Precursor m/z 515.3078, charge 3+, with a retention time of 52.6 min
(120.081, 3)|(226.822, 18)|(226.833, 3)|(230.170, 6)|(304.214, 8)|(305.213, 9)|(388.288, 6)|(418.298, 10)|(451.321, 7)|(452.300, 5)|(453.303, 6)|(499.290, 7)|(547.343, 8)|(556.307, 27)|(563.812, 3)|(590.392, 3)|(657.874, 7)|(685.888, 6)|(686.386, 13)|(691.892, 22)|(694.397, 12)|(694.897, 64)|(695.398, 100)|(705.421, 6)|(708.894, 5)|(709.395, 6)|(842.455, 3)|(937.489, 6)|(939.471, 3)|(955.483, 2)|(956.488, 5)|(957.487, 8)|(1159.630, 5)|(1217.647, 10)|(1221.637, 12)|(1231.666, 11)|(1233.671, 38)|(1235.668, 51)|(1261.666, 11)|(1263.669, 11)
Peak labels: 451.321 [y1 +K(tmtpro)], 304.214 [y2²⁺ +R], 499.290 [y5²⁺ +QFD], 563.812 [y6²⁺ +E], 418.298 [b1 +(tmtpro)-I], 547.343 [b2 +E], 937.489 [b5 +QFD], 590.392 [y2-NH3], 705.421 [y3-NH3], 120.081 [imm F], 305.213 [cleaved tag]
Hits: {"(tmtpro)-IEQFDRK(tmtpro)": "strong, 90%"}
Modifications: a TMTpro tag on the N-terminus and a TMTpro tag on K7 | Elemental formula: C57[13C]14H116N14[15N]4O19 | Theoretical neutral mass: 1542.9015 Da | Bonds covered: 4 of 6 | Neutral mass: 1542.902 Da | Stretches of unproven order: Q3-D5

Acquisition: The sample was digested using trypsin. The instrument used was Orbitrap Fusion Lumos.